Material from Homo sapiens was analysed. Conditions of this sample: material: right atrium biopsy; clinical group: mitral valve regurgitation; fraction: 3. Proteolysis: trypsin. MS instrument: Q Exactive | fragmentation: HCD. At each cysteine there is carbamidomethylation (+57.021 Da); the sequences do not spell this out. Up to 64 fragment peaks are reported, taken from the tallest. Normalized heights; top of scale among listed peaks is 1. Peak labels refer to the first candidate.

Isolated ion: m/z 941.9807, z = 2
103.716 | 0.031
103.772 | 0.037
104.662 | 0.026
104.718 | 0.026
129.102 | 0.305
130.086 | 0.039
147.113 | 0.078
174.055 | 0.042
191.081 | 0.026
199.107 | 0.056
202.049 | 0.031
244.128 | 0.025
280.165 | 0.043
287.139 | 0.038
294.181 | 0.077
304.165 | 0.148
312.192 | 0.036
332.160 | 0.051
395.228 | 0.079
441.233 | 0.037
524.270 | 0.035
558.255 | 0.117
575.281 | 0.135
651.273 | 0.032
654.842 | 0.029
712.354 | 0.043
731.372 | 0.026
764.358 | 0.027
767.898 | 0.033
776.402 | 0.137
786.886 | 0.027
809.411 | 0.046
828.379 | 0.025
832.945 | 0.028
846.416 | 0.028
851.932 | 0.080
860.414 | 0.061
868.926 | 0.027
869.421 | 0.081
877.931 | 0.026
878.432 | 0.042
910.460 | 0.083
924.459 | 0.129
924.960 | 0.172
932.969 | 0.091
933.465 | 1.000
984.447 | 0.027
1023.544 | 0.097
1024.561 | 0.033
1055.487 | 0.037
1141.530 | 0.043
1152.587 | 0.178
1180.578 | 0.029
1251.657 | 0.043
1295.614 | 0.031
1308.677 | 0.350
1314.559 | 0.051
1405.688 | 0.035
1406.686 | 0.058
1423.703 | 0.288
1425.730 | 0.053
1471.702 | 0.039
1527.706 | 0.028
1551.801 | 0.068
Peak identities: y1 at 147.113 | y2 at 294.181 | y3 at 395.228 | y4 at 524.270 | y6 at 809.411 | y7 at 910.460 | y8 at 1023.544 | y9 at 1152.587 | y10 at 1251.657 | y11 at 1308.677 | y11++ at 654.842 | y12 at 1423.703 | y12++ at 712.354 | y13 at 1551.801 | y13++ at 776.402 | y14++ at 832.945 | b2 at 332.160 | b4 at 575.281 | b6 at 731.372 | b7 at 860.414 | b14++ at 868.926 | y1-H2O at 129.102 | y1-NH3 at 130.086 | y12-H2O at 1405.688 | y12-NH3 at 1406.686 | b4-NH3 at 558.255 | b12-NH3 at 1471.702 | b13-NH3++ at 786.886 | a1 at 191.081 | a2 at 304.165 | prec-H2O++ at 932.969 | prec-NH3++ at 933.465 | int. KD at 244.128
Proposed sequence: W(+31.99)LKDGVELTREETFK
Estimated probability: 0.90
Mods: dioxidation on W1; Theoretical neutral mass: 1881.9472 Da; Explained intensity: 73%; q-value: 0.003; Protein: Myosin-binding protein C, cardiac-type (MYBPC3, Q14896); Observed mass: 1881.947 Da; Stretches of unproven order: R10-E11